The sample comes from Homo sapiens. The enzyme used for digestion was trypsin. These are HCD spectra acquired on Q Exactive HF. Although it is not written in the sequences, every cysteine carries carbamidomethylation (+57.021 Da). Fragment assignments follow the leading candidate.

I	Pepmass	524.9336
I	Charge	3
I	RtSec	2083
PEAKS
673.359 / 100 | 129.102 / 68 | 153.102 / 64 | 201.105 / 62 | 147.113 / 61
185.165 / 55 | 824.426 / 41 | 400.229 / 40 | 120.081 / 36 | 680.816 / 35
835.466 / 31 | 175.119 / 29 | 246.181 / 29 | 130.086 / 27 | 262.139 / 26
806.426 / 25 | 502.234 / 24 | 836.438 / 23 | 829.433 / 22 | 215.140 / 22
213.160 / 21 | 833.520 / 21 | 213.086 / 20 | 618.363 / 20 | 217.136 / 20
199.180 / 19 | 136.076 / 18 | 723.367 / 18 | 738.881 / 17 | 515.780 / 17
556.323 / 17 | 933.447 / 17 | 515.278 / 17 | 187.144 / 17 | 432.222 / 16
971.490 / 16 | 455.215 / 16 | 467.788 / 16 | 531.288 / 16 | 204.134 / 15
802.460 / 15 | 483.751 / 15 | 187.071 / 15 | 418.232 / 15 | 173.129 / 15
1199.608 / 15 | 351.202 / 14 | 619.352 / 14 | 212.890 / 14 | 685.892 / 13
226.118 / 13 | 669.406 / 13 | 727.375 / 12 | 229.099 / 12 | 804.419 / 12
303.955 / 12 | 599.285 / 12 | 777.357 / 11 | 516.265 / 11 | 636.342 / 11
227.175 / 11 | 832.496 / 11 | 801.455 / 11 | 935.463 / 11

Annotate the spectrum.
175.12 y1 +R, 400.23 y4 +PGA, 556.32 y6 +GV, 669.41 y7 +L, 829.43 y8 +C, 483.75 y9++ +H, 599.29 y11++ +CA, 680.82 y12++ +Y, 213.16 b2 +LV, 185.17 a2, 136.08 imm(Y)

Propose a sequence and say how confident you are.
LVYCAHCLGVPGAR
Estimated confidence: 99%

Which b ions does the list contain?
b2.

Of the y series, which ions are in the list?
y1, y4, y6, y7, y8, y9, y11 and y12.

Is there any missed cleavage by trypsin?
Zero.

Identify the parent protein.
Glypican-1 (GPC1, P35052), residues 253 to 266.